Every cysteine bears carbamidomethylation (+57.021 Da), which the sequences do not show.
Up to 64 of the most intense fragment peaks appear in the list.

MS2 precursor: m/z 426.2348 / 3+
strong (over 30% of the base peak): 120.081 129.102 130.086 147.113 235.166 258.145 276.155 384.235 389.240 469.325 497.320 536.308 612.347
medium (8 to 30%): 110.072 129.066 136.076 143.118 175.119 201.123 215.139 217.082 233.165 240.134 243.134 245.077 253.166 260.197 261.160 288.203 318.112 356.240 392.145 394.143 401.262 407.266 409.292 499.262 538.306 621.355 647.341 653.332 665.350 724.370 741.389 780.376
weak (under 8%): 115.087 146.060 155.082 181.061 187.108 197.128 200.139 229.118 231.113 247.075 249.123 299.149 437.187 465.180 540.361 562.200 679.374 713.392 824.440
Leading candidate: LRGGIDEFLEK (almost certain)
Modifications: none | Elemental formula: C57H93N15O18 | Precursor error: +0.2 ppm | Matched intensity: 66% | Cleavages seen: 7 of 10 | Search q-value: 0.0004 | Organism: Spodoptera frugiperda | Observed mass: 1275.683 Da | Order taken from the database: L1-G4
Annotated peaks:
F immonium 120.081
y1-H2O 129.102
y1-NH3 130.086
y1 147.113
internal-ID-CO 201.123
internal-LE-CO 215.139
internal-DE-CO 217.082
internal-ID 229.118
internal-FL-CO 233.165
internal-LE 243.134
internal-DE 245.077
b2-NH3 253.166
y2-H2O 258.145
internal-FL 261.160
y2 276.155
a4 356.240
b4 384.235
y3 389.240
internal-DEF 392.145
a5 469.325
b5 497.320
y4 536.308
b6 612.347
y5-H2O 647.341
y5 665.350
a7 713.392
b7 741.389
y6 780.376

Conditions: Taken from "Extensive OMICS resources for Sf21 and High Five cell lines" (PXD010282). Species in the dataset: Spodoptera frugiperda and Trichoplusia ni. The digestion used trypsin. The software merged each recognised isotope cluster into one peak at charge 1.